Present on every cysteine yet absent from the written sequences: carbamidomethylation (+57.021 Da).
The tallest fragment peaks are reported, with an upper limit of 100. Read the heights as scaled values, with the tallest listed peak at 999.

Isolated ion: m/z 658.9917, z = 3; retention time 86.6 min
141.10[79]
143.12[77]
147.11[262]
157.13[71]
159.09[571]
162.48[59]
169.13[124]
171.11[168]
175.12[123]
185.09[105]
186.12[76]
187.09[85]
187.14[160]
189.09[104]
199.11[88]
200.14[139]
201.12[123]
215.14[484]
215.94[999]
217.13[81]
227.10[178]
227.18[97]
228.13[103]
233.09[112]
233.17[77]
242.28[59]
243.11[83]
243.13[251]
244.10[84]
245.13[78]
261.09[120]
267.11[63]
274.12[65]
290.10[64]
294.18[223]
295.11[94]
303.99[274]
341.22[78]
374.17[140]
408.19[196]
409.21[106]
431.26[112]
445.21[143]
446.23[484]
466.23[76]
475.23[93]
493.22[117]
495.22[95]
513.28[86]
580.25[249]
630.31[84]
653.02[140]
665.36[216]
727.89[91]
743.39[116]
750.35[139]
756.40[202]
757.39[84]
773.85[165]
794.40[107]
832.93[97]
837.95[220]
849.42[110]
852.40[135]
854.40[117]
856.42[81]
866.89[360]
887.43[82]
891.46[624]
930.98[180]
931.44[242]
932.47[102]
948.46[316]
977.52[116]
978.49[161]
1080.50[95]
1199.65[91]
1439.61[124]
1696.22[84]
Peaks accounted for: 147.11: y1 | 431.26: y4 | 665.36: y6 | 794.40: y7 | 891.46: y8 | 446.23: y8(2+) | 931.44: y16(2+) | 215.14: b2 | 187.14: a2 | 159.09: imm W
Potential peptides:
1. LTSQYYWAAPEAYLGNK (probable)
Elemental formula: C93H131N21O27; Theoretical neutral mass: 1973.9523 Da; Precursor error: +0.5 ppm; Intensity explained: 26%; Bonds covered: 7 of 16; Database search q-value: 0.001; Protein's organism: Bos taurus; Neutral mass: 1973.953 Da; Residues the ladder does not order: S3-A9, A12-Y13, L14-N16
Probable second peptide in the scan: EMFPFEAATPTGISASCR/3 at m/z 657.97, with 175.12: y1 | 261.09: b2 | 493.22: y4 | 580.25: y5 | 750.35: y7 | 948.46: y9

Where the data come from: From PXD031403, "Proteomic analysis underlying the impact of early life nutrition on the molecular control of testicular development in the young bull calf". The biological material was derived from Bos taurus. Experimental condition: material: testes parenchyma. Digestion enzyme: trypsin. Acquisition: HCD on Q Exactive.